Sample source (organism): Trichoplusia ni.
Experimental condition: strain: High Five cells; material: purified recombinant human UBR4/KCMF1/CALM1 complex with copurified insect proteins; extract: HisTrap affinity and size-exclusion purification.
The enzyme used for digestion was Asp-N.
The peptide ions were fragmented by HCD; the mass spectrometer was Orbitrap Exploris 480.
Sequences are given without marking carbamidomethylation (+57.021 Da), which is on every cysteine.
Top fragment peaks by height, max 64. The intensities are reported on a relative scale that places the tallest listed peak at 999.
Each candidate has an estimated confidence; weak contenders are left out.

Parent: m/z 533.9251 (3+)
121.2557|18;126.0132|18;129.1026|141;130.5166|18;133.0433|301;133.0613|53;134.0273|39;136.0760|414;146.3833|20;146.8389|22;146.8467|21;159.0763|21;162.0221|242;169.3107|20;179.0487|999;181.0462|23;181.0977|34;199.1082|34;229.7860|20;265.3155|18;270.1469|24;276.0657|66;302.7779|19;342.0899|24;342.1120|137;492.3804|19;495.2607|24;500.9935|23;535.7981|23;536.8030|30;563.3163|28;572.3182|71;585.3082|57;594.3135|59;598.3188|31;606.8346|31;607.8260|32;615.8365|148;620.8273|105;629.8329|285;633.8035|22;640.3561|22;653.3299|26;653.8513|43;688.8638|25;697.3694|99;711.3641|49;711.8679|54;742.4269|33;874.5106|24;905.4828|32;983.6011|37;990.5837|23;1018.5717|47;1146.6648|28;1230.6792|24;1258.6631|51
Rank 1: DCKLKRTSPTAYC (strong, 90%)
Modified residues: only the fixed ones
Precursor error: -0.6 ppm
Backbone bonds with an ion: 5 of 12
Protein: HECT-type E3 ubiquitin transferase (LOC113492745, A0A7E5VD20)
Interpreted peaks: 179.05 is y1 | 342.11 is y2 | 276.07 is b2 | 495.26 is b8^2+ | 594.31 is b10^2+ | 1258.66 is b11 | 629.83 is b11^2+ | 711.36 is b12^2+ | 653.85 is y11-18^2+ | 585.31 is b10-18^2+ | 620.83 is b11-18^2+ | 181.10 is internal PT-18 | 199.11 is internal PT | 270.15 is internal PTA | 133.04 is imm(C(cam)) | 136.08 is imm(Y) | 711.87 is b12^2+ M+1